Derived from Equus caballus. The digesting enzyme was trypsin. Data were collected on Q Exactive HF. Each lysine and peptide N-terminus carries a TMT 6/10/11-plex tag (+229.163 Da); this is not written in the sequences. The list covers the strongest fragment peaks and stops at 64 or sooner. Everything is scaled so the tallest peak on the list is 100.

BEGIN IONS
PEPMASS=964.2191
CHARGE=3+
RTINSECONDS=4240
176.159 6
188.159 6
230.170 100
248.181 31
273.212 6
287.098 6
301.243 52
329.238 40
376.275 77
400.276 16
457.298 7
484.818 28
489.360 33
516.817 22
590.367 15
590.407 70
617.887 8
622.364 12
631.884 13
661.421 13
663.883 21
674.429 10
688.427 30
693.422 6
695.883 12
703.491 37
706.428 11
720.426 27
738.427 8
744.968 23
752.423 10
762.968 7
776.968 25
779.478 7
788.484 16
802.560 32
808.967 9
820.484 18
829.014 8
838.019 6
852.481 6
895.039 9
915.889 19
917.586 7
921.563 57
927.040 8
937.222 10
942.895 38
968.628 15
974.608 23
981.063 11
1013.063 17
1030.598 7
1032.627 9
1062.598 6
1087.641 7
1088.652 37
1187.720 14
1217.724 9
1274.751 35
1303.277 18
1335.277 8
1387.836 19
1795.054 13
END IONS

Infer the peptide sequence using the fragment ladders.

Precursor neutral mass is 2889.635 Da (m/z 964.2191, charge state 3+).

Series: y; read from: C-terminus; start: water plus a proton (19.018):
y1 376.275: +357.257 = K(+229.16)
y2 489.360: +113.085 = L/I
y3 590.407: +101.047 = T
y4 703.491: +113.084 = L/I
y5 802.560: +99.069 = V
y6 917.586: +115.026 = D
y7 974.608: +57.022 = G
y8 1088.652: +114.044 = N
y9 1187.720: +99.068 = V
y10 1274.751: +87.031 = S
y11 1387.836: +113.085 = L/I
Step from the last y ion to MH+: 1502.81 = an unassigned stretch

b ladder as read from the N-terminus, with a proton (1.007) as the base:
b1 329.238: +328.231 = V with the terminal +229.16
b2 400.276: +71.038 = A
b3 457.298: +57.022 = G
b 1032.627: +575.329 = an unassigned stretch

b 1032.627 plus y 1387.836 differs from the neutral mass plus two protons by 471.19 = an unassigned stretch

Putting the steps together: VAG{575.329}{471.19}LSVNGDVLTLK. This is not a full sequence. Each L may be isoleucine.

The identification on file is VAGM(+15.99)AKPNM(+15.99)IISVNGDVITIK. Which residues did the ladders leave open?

Gap 575.329 -> M(+15.99)AK(+229.16) (575.330)
Gap 471.19 -> PNM(+15.99)I (471.215)
Calculated mass 2889.664 Da; observed 2889.635 Da.

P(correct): 0.99
Identified fragments: 230.17: cleaved tag | 376.28: y1 | 590.41: y3 | 301.24: a1 | 329.24: b1 | 942.90: p-CH4SO³⁺ | 1088.65: y8 | 703.49: y4 | 1274.75: y10 | 489.36: y2 | 802.56: y5 | 974.61: y7 | 516.82: b6²⁺ | 1387.84: y11 | 400.28: b2 | 968.63: b6-CH4SO | 1187.72: y9 | 1795.05: y15-CH4SO | 695.88: b9²⁺ | 622.36: b8²⁺ | 752.42: b10²⁺ | 1032.63: b6 | 808.97: b11²⁺ | 457.30: b3 | 917.59: y6 | 852.48: b12²⁺ | 287.10: int. NGD